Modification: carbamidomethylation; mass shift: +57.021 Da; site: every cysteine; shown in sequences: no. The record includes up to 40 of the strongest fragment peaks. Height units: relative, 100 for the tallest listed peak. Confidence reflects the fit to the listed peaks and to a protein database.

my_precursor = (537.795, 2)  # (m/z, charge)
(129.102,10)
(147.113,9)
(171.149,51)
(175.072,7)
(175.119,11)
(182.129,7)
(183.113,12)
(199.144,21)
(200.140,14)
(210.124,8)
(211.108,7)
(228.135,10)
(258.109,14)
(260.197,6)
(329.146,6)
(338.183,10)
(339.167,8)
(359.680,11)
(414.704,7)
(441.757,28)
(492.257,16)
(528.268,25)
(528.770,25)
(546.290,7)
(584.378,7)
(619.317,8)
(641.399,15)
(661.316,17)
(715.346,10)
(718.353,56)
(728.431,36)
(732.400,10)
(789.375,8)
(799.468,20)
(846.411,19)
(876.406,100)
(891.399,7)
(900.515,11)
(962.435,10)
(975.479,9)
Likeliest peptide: SSTASGPQVLK
Match confidence: 0.99
Modified residues: none | Elemental formula: C45H79N13O17 | Theoretical neutral mass: 1073.5717 Da | Intensity explained: 25% | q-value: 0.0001 | Order taken from the database: P7-V9
Peak identities:
mz,ion
129.102,y_1-H2O
147.113,y_1
175.072,b_2
258.109,b_3-H2O
260.197,y_2
329.146,b_4-H2O
441.757,y_9-H2O²⁺
584.378,y_5
641.399,y_6
728.431,y_7
799.468,y_8
900.515,y_9

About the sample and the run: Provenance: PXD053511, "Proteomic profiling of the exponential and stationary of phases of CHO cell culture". In terms of species, the sample is from Cricetulus griseus. Conditions of this sample: strain: CHO-K1GS (non-antibody producing); material: cell pellet; medium: CD FortiCHO with 4 mM L-glutamine; treatment: cycloheximide before harvest; dose: 100 µg/ml for 5 min; time: 96 h (exponential phase). Digestion enzyme: trypsin. The mass spectrometer used was Orbitrap Eclipse, with HCD as the fragmentation method.